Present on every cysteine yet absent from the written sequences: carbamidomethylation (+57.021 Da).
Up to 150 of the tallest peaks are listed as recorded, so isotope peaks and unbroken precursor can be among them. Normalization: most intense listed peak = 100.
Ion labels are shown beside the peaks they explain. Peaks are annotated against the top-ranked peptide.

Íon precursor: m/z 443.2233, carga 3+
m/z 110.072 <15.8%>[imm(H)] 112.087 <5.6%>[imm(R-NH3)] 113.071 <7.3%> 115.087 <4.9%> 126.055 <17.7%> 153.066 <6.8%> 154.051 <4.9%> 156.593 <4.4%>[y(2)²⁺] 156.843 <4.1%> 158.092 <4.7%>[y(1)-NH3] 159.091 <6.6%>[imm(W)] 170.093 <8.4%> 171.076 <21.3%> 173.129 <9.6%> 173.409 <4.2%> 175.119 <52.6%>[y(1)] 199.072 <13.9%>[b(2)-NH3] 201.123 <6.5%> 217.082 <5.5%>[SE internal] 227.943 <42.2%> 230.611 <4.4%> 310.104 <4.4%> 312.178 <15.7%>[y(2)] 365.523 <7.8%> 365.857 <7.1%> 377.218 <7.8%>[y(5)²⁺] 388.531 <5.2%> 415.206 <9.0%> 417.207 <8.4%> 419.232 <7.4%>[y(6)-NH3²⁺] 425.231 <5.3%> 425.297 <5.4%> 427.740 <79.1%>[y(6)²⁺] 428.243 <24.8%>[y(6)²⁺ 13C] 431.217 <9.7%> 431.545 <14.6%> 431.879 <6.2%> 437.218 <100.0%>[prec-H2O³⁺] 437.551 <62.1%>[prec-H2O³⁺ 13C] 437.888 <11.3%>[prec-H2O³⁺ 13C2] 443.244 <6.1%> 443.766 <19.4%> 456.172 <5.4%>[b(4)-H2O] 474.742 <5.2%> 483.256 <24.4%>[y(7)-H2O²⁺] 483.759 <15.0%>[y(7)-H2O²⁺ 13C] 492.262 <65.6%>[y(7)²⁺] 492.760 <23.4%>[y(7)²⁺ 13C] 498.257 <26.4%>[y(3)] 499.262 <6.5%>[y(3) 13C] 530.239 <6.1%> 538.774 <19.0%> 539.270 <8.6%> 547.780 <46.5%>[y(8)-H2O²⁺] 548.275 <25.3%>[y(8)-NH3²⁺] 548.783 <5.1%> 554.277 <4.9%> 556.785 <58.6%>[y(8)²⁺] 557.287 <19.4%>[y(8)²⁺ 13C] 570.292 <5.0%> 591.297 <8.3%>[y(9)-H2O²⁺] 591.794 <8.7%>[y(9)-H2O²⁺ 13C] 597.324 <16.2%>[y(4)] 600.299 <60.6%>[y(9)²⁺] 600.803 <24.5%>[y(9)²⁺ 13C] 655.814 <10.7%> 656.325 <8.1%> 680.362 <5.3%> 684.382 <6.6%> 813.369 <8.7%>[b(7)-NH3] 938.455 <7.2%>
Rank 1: QSEETRVWHR
Confidence: 0.99
Modified residues: none | Molecular formula: C56H86N20O18 | Calculated mass: 1326.6429 Da | Mass error: +3.9 ppm | Intensity explained: 72% | Cleavages seen: 9 of 9 | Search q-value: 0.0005 | Order not shown by the fragments: none

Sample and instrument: The study covers Mus musculus and Heterocephalus glaber. Protein cleavage by trypsin. Run on Orbitrap Exploris 480, fragmented with HCD.